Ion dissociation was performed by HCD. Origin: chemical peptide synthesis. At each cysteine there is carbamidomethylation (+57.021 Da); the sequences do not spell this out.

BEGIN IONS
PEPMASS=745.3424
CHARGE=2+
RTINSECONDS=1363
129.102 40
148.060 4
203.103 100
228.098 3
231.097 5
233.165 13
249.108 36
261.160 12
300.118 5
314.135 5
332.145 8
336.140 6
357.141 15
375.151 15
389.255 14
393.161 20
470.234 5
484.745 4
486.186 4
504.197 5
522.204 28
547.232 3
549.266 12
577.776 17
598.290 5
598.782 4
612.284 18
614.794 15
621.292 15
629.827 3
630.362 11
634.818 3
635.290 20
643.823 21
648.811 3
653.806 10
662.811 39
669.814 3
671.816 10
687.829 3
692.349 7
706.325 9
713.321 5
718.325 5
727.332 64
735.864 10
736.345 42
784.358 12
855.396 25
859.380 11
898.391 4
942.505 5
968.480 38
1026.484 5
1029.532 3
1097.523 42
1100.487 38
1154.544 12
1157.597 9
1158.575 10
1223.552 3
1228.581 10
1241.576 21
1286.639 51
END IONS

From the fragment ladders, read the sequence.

For the precursor at m/z 745.3424 in charge state 2+, the neutral mass is 1488.670 Da.

y series (read from the C-terminus; start 19.018, water plus a proton):
y1 148.060: +129.042 = E
y2 249.108: +101.048 = T
y3 336.140: +87.032 = S
y4 393.161: +57.021 = G
y5 522.204: +129.043 = E
y6 635.290: +113.086 = L/I
y7 706.325: +71.035 = A
Interval from the last y ion to the full peptide (MH+): 783.35 = a gap, not read here

b ladder, read from the N-terminal end, beginning with a proton (1.007):
b 314.135: +313.128 = a gap, not read here
b 470.234: +156.099 = R
b 598.290: +128.056 = Q
b 713.321: +115.031 = D
b 784.358: +71.037 = A
b 855.396: +71.038 = A
b 968.480: +113.084 = L/I
b 1097.523: +129.043 = E
b 1154.544: +57.021 = G
b 1241.576: +87.032 = S
End of the b ladder to MH+ - H2O: 230.09 = tentatively E + T, or M + V, order unknown

These singly charged ions give only part of the sequence: [gap 313.128]RQDAALEGSTE. L is written for L/I.

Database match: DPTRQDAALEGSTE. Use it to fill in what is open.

- DPT: calculated 313.127, observed 313.128
Peptide mass: 1488.669 Da (calculated).

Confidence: secure, 99%
Peaks accounted for: y1 = 148.060, y2 = 249.108, y3 = 336.140, y4 = 393.161, y5 = 522.204, y6 = 635.290, y7 = 706.325, y13^2 = 687.829, b3 = 314.135, b4 = 470.234, b5 = 598.290, b6 = 713.321, b7 = 784.358, b8 = 855.396, b9 = 968.480, b9^2 = 484.745, b10 = 1097.523, b10^2 = 549.266, b11 = 1154.544, b11^2 = 577.776, b12 = 1241.576, b12^2 = 621.292, b13^2 = 671.816, y2-18 = 231.097, y4-18 = 375.151, y5-18 = 504.197, b12-18^2 = 612.284, b13-18^2 = 662.811